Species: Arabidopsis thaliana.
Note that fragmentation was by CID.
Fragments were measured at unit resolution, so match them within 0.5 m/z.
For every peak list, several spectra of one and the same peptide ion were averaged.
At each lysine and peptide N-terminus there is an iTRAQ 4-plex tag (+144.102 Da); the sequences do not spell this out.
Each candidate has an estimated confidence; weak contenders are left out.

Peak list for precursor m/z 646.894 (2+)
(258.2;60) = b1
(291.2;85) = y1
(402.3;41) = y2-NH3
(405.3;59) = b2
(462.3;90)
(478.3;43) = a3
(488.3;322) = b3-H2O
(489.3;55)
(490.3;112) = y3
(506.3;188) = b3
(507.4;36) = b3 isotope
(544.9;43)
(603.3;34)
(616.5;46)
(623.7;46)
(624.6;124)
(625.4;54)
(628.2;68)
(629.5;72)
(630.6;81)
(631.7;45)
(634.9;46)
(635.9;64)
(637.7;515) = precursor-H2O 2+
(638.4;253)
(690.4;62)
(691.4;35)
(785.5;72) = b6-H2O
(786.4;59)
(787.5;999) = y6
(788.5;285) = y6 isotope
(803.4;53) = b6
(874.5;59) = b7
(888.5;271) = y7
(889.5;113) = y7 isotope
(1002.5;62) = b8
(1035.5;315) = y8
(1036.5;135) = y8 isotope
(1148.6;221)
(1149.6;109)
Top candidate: LFTPSLAQK
Confidence: 99%
Other contenders: n/a
Mods: only the fixed ones | Formula: C55[13C]6H101N13[15N]2O15 | Theoretical neutral mass: 1291.7744 Da | Intensity explained: 70% | Backbone bonds with an ion: 6 of 8 | Source protein: Monodehydroascorbate reductase, chloroplastic/mitochondrial (MDAR5, P92947) | Position in protein: 255-263